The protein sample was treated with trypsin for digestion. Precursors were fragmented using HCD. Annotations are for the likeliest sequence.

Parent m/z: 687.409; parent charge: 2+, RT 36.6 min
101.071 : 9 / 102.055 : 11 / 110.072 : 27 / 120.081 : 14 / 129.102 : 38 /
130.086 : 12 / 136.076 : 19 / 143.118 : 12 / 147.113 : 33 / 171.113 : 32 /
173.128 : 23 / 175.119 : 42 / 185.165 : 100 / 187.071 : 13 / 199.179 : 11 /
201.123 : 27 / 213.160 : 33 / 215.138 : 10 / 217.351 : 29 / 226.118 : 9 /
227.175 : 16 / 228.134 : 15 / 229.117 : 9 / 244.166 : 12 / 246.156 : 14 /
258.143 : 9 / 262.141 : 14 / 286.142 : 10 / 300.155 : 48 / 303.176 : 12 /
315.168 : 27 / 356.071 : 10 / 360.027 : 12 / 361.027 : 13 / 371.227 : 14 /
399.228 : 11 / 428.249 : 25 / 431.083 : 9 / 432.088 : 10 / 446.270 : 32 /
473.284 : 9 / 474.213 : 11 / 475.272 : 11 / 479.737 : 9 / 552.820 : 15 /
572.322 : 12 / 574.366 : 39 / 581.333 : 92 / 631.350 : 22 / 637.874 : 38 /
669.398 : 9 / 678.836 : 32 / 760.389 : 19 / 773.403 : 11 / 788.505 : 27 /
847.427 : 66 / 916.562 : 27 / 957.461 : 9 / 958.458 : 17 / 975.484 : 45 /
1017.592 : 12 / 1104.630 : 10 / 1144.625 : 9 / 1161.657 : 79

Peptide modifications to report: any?
None to report.

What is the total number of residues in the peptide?
It has 13 residues.

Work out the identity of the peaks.
- 175.119: y1
- 446.270: y4
- 574.366: y5
- 788.505: y7
- 916.562: y8
- 1017.592: y9
- 1104.630: y10
- 552.820: y10++
- 1161.657: y11
- 581.333: y11++
- 637.874: y12++
- 213.160: b2
- 1144.625: y11-NH3
- 572.322: y11-H2O++
- 185.165: a2
- 258.143: internal IGS
- 101.071: immonium Q

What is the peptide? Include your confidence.
  VIGSTQTIKGITR (confidence 99%)

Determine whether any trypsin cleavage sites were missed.
No cut occurred after K9, so the count is 1.